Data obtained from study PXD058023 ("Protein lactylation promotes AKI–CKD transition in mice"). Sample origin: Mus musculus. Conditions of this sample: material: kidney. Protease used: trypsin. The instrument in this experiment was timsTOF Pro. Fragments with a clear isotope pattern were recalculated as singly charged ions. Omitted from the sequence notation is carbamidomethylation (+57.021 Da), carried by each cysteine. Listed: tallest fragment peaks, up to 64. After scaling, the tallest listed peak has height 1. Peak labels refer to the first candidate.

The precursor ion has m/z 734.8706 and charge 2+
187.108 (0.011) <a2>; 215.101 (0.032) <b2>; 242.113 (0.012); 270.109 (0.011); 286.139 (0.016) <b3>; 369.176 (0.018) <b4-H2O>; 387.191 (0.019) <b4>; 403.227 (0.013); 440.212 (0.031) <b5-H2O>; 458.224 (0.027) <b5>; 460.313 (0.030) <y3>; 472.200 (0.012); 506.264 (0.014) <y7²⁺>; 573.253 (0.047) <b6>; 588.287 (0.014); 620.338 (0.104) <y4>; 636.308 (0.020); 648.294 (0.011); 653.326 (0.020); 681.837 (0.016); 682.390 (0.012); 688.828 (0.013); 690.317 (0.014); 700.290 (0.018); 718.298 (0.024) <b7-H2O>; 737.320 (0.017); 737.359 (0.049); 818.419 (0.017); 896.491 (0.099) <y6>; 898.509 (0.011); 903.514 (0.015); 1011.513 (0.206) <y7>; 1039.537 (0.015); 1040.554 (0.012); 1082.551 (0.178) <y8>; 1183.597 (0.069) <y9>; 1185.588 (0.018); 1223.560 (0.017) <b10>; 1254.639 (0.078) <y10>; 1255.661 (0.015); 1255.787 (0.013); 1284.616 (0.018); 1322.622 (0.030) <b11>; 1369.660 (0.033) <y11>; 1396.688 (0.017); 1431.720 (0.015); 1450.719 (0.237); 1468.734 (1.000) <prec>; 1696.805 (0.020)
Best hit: VDATADYICK(+86.04)VK
Match probability: 90%
Could also be: -
Mods: hydroxyisobutyrylation on K10
Chemical formula: C64H105N15O22S
Precursor error: -0.9 ppm
Matched intensity: 76%
Cleavages seen: 10 of 11
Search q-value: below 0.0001
Organism: Mus musculus
Precursor neutral mass: 1467.727 Da
Order taken from the database: Y7-I8